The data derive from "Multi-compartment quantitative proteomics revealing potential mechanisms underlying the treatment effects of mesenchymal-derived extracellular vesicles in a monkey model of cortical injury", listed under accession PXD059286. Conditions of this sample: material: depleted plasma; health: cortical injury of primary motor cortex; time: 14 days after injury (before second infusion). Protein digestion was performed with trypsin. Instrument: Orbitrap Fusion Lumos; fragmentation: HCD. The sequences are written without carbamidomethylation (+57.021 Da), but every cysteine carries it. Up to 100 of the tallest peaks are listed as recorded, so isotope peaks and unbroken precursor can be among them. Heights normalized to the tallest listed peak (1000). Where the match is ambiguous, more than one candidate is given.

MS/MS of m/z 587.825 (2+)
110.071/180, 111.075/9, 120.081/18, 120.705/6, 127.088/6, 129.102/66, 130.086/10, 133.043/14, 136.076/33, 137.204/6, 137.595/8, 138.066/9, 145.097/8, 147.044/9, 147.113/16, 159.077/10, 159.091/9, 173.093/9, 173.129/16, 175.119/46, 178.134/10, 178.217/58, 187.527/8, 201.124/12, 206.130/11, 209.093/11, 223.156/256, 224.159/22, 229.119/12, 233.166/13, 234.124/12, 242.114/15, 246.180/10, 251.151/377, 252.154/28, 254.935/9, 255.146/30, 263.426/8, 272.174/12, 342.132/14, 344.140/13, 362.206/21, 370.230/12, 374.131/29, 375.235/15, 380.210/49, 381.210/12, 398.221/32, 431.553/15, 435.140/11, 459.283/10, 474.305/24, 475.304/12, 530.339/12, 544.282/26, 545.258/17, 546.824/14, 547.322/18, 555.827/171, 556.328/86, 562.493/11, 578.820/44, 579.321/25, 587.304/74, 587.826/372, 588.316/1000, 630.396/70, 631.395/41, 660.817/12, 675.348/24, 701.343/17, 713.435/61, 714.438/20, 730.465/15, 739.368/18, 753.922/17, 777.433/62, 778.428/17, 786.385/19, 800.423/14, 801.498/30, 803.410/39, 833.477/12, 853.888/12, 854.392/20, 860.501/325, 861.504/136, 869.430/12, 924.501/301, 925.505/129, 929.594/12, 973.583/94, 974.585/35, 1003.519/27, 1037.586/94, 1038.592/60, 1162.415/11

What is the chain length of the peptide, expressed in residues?
The peptide is 10 residues long.

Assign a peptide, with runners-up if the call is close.
* HLFM(ox)GVVSLR - very high, 99%

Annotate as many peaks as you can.
- y1, 175.119
- y3, 375.235
- y4, 474.305
- y6, 630.396
- y7, 777.433
- y8, 924.501
- y9, 1037.586
- b2, 251.151
- b3, 398.221
- b4, 545.258
- b6, 701.343
- b7, 800.423
- y7-CH4SO, 713.435
- y8-CH4SO, 860.501
- y9-CH4SO, 973.583
- b3-H2O, 380.210
- b8-H2O, 869.430
- a2, 223.156
- a3, 370.230
- precursor-CH4SO++, 555.827
- precursor-H2O++, 578.820
- precursor++, 587.826
- internal SL-CO, 173.129
- internal SL, 201.124
- immonium H, 110.071
- immonium F, 120.081
- immonium H isotope, 111.075
- a2 isotope, 224.159
- b2 isotope, 252.154
- b3-H2O isotope, 381.210
- y4 isotope, 475.304
- precursor-CH4SO++ isotope, 556.328
- precursor-H2O++ isotope, 579.321
- y6 isotope, 631.395
- y7-CH4SO isotope, 714.438
- y8-CH4SO isotope, 861.504
- y8 isotope, 925.505
- y9-CH4SO isotope, 974.585
- y9 isotope, 1038.592

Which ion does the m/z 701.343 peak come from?
That's b6 at m/z 701.343, in other words the first 6 residues (HLFMGV), charge 1+.